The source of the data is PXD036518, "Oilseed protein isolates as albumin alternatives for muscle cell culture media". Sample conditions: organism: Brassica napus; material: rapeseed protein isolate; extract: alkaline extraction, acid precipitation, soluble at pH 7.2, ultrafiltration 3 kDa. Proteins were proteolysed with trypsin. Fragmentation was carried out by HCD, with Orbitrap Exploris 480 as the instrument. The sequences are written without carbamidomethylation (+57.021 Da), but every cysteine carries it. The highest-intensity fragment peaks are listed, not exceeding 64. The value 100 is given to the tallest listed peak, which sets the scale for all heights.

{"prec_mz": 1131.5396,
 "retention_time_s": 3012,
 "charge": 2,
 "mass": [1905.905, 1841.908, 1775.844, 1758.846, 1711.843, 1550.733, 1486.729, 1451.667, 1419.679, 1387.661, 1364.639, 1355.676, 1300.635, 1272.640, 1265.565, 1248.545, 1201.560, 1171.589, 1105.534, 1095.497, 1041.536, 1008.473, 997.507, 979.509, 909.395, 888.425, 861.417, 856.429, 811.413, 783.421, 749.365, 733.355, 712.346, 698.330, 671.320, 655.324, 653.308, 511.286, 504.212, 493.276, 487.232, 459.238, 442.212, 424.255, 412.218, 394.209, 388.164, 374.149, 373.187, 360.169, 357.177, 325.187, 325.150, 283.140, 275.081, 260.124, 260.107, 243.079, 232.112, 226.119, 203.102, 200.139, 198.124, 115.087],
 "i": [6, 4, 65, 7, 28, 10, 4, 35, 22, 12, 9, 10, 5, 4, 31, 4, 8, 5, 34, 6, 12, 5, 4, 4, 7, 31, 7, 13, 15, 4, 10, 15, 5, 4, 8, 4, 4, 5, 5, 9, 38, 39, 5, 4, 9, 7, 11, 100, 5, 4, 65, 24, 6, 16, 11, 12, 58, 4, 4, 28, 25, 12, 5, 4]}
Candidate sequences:
  VCNIPQVSVCPFQKTM[Oxidation]PGPS	near certain
Modifications: oxidation on M16
Formula: C97H156N26O30S3
Precursor mass error: +0.2 ppm
Ions assigned: {"198.124": "PQ-CO internal", "203.102": "y2", "226.119": "PQ internal", "232.112": "a2", "260.107": "b2", "260.124": "y3", "275.081": "CN internal", "325.187": "NIP internal", "357.177": "y4", "373.187": "PFQ internal", "374.149": "b3", "388.164": "CNI internal", "412.218": "PQVS internal", "459.238": "a4", "487.232": "b4", "504.212": "y5", "511.286": "PQVSV internal", "671.320": "PQVSVC internal", "712.346": "b6", "733.355": "y7", "749.365": "PFQKTM[Oxidation] internal", "783.421": "a7", "811.413": "b7", "856.429": "y16-CH4SO^2+", "861.417": "y8", "888.425": "y16^2+", "979.509": "b9-H2O", "997.507": "b9", "1008.473": "y9", "1041.536": "y10-CH4SO", "1105.534": "y10", "1201.560": "y11-CH4SO", "1248.545": "y11-NH3", "1265.565": "y11", "1300.635": "y12-CH4SO", "1364.639": "y12", "1387.661": "y13-CH4SO", "1451.667": "y13", "1486.729": "y14-CH4SO", "1550.733": "y14", "1711.843": "y16-CH4SO", "1775.844": "y16", "1841.908": "b16-CH4SO", "1905.905": "b16"}